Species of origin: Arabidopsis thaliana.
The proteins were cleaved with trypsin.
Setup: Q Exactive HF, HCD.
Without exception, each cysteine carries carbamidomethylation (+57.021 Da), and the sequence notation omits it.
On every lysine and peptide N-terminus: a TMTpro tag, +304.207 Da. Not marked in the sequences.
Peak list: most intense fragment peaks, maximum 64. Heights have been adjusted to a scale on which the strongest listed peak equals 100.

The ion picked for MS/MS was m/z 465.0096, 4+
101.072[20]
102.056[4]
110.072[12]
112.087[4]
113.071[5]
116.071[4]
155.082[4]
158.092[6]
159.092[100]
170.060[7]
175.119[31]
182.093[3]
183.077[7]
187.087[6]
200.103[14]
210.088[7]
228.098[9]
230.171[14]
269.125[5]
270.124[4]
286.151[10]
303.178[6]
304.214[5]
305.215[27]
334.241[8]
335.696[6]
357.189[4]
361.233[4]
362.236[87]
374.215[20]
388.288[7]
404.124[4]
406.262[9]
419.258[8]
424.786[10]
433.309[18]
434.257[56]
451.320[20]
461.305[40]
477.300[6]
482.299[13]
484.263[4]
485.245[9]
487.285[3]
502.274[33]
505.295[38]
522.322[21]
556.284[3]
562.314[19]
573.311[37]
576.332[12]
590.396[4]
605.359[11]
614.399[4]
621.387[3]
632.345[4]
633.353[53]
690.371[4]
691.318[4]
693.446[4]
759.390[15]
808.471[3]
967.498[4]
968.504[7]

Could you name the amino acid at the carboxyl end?
K (lysine).

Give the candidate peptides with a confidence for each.
GVDGTCDQIRK
Posterior probability: 0.99

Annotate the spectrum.
immonium Q = 101.072 | immonium R-NH3 = 112.087 | y2^2 = 304.214 | intact tag = 305.215 | a1 = 334.241 | b1 = 362.236 | internal CDQ = 404.124 | y4^2 = 424.786 | a2 = 433.309 | y1 = 451.320 | b2 = 461.305 | y5^2 = 482.299 | y6^2 = 562.314 | b3 = 576.332 | y2-NH3 = 590.396 | a4 = 605.359 | y8-H2O^2 = 632.345 | b4 = 633.353

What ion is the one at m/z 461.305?
m/z 461.305 corresponds to b2, i.e. the first 2 residues (GV), charge 1+.

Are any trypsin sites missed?
Count: 1. Location: after R10.

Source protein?
Cysteine proteinase RD21A (RD21A, P43297), residues 228 to 238 (shared; other genes: 2).

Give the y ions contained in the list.
y1, y2, y4, y5 and y6.